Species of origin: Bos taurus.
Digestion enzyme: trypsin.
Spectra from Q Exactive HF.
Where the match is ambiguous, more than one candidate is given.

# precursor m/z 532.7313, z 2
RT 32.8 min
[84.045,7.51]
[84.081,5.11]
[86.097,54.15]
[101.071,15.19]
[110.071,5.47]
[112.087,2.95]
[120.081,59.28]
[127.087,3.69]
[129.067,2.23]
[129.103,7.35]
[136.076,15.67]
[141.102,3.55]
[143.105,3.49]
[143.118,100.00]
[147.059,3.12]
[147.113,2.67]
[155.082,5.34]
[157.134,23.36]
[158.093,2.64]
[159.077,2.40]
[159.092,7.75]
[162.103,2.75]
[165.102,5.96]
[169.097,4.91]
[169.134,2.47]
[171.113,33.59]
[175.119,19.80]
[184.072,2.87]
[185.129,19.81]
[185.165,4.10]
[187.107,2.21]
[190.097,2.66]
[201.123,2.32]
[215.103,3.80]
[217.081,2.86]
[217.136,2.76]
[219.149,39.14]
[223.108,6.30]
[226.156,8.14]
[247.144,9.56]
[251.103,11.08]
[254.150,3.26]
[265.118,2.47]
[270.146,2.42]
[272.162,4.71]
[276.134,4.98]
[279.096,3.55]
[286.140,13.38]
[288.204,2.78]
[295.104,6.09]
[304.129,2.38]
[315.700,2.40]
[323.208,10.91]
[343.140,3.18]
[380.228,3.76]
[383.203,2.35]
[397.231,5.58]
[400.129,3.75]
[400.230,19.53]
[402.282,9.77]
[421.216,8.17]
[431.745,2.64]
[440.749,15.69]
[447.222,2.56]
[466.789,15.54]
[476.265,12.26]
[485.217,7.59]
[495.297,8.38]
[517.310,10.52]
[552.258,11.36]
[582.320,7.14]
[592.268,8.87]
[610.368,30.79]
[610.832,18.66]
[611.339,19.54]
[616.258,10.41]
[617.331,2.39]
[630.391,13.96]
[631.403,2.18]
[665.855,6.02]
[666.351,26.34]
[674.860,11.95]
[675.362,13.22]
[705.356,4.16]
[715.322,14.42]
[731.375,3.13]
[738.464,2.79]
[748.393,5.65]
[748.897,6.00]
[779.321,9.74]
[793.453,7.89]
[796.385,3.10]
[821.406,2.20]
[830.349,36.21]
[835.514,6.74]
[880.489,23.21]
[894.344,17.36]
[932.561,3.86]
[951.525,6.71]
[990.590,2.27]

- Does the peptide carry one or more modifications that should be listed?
  Yes - oxidation on M7.

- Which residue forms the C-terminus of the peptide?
  Arginine (R).

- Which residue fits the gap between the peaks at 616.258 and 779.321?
  The residue mass of tyrosine (Y) is 163.063, which matches the gap of 163.063.

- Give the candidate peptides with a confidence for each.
  AVDYMYM[Oxidation]R
Confidence: strong, 95%

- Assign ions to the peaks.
  112.087 Imm-R-NH3
136.076 Imm-Y
143.118 a2
158.093 y1-NH3
171.113 b2
175.119 y1
286.140 b3
421.216 y3-CH4SO
485.217 y3
552.258 y4-CH4SO
616.258 y4
715.322 y5-CH4SO
779.321 y5
830.349 y6-CH4SO
894.344 y6
Likely interfering peptide: VFQGC[Propionamide]GPPKPLPAGR [z=3] - b2 247.144, y4 400.230, y6 610.368, y7 738.464, y8 835.514, y9 932.561